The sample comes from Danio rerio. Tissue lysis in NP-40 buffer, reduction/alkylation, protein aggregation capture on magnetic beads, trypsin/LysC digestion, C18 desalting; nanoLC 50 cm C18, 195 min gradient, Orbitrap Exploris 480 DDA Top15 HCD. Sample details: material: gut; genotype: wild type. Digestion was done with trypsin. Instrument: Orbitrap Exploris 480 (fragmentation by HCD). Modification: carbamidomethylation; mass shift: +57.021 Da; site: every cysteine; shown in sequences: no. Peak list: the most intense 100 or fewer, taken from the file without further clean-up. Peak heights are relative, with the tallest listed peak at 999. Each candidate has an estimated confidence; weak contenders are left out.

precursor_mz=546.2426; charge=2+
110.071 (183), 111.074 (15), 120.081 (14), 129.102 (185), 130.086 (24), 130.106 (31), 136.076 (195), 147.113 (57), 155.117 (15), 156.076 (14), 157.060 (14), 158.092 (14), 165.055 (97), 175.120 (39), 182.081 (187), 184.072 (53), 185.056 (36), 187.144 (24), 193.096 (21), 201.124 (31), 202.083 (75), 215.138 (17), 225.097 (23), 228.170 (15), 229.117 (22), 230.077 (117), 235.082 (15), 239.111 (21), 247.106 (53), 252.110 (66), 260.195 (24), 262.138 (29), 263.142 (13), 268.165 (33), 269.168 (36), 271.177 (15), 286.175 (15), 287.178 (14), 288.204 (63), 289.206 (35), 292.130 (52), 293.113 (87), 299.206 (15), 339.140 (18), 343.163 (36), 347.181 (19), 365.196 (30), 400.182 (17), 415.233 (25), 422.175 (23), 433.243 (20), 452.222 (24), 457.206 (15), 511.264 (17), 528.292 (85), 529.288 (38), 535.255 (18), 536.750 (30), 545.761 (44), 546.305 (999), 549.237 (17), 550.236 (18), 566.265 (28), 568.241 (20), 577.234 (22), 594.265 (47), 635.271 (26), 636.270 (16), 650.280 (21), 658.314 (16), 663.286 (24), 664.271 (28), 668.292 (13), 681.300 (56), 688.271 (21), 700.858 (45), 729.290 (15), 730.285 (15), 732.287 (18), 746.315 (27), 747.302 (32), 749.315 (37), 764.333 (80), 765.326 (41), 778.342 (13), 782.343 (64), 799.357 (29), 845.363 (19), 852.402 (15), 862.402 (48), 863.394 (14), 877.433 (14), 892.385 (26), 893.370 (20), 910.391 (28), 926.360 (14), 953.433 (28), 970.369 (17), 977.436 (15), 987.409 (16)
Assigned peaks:
182.081: y1
635.271: y5
749.315: y6
862.402: y7
977.436: y8
230.077: b2
343.163: b3
457.206: b4
594.265: b5
681.300: b6
782.343: b7
910.391: b8
292.130: y2-H2O
293.113: y2-NH3
732.287: y6-NH3
845.363: y7-NH3
577.234: b5-NH3
663.286: b6-H2O
664.271: b6-NH3
764.333: b7-H2O
765.326: b7-NH3
892.385: b8-H2O
893.370: b8-NH3
202.083: a2
566.265: a5
201.124: internal DL-CO
225.097: internal HS
229.117: internal DL
252.110: internal NH
339.140: internal NHS
365.196: internal LNH
110.071: immonium H
136.076: immonium Y
111.074: immonium H iso1
636.270: y5 iso1
Best candidate: NDLNHSTQY 0.99
Mods: none; Chemical formula: C45H66N14O18; Theoretical neutral mass: 1090.4680 Da; Error: +2.5 ppm; Backbone bonds with an ion: 8 of 8; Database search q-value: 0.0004; Taxon: Danio rerio; Neutral mass: 1090.471 Da; Termini: one end was not made by the enzyme; Residues whose order the peaks leave open: none